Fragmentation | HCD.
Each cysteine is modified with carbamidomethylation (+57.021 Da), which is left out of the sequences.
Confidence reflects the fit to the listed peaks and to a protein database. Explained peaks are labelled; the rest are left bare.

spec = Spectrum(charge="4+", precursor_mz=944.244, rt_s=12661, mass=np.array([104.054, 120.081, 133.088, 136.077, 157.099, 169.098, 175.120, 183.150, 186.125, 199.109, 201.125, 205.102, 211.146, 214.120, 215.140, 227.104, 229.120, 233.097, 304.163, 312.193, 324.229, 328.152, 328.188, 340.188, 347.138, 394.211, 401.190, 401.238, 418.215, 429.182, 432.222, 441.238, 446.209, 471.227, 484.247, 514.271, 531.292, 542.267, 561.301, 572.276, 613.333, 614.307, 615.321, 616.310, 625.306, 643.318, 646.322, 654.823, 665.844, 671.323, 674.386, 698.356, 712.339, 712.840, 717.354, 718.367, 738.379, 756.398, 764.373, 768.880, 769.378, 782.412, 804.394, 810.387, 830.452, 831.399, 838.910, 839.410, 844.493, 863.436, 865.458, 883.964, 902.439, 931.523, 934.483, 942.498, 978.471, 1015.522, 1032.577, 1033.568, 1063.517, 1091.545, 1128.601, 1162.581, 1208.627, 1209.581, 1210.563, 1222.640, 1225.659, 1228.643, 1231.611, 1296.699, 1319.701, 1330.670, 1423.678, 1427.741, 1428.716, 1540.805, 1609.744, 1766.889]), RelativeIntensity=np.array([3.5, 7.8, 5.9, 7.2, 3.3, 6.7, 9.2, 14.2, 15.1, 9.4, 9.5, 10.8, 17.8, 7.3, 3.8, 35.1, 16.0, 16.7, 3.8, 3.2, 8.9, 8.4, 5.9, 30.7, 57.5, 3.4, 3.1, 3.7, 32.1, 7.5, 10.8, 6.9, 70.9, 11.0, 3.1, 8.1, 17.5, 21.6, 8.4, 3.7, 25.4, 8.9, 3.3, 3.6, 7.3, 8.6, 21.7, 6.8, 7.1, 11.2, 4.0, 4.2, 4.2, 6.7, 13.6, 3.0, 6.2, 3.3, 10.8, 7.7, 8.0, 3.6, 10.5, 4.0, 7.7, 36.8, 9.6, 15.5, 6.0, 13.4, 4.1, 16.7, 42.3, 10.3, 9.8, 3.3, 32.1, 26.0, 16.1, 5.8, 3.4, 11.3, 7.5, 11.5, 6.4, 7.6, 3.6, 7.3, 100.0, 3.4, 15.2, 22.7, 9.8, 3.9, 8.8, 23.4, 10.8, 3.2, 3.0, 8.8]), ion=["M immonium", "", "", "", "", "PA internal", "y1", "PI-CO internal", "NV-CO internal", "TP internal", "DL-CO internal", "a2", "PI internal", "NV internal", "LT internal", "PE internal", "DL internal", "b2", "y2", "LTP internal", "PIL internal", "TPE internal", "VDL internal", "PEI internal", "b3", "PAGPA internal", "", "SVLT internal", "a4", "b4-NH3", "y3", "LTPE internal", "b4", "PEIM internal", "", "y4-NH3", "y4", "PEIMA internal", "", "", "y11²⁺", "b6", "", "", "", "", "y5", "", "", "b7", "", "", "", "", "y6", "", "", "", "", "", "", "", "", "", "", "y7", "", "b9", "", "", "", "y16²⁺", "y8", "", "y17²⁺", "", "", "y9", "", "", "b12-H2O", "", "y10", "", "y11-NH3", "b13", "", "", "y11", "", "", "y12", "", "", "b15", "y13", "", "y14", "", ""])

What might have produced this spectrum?
TMNVPAGPAGGQQVDLASVLTPEIMAPILANADVQER - confident

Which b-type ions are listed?
b2, b3, b4, b6, b7, b9, b13 and b15.

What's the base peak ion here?
The peak at m/z 1225.659 comes from y11, that is, the last 11 residues (PILANADVQER), charge 1+.

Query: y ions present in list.
y1, y2, y3, y4, y5, y6, y7, y8, y9, y10, y11, y12, y13, y14, y16 and y17.